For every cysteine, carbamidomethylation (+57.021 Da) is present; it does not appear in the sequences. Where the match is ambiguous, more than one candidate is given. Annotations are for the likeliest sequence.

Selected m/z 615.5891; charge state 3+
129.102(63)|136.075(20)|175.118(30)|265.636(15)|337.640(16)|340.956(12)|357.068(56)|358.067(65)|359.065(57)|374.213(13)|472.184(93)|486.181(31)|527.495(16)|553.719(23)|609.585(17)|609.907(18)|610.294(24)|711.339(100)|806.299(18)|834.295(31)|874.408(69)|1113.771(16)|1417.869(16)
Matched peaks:
- 175.118: y(1)
- 610.294: y(5)
- 711.339: y(6)
- 874.408: y(7)
- 337.640: b(6)^2+
- 834.295: b(7)
- 486.181: b(8)^2+
- 806.299: a(7)
- 609.585: p-H2O^3+
- 609.907: p-NH3^3+
- 136.075: imm. Y
Possible identities:
* GRGCENCHYTGYTNR, highly likely, 90%
Chemical formula: C73H109N27O26S2 | Share of listed intensity explained: 46% | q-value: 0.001 | Protein's organism: Moorella thermoacetica

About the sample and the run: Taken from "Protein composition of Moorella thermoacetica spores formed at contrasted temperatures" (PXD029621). The sample was obtained from Moorella thermoacetica ATCC 39073. The study asks how sporulation temperature affects the structure and protein composition of Moorella thermoacetica spores. Spores were produced at the optimal (55 °C) or low-limit (45 °C) temperature, and total spore protein extracts were compared by label-free shotgun proteomics on three biological replicates per temperature. Experimental condition: strain: ATCC 39073; material: spores; treatment: sporulation at 55 °C; medium: meat liver agar; extract: total spore protein extract. Cleavage enzyme: trypsin. The instrument was Exactive Plus, and the fragmentation method was HCD.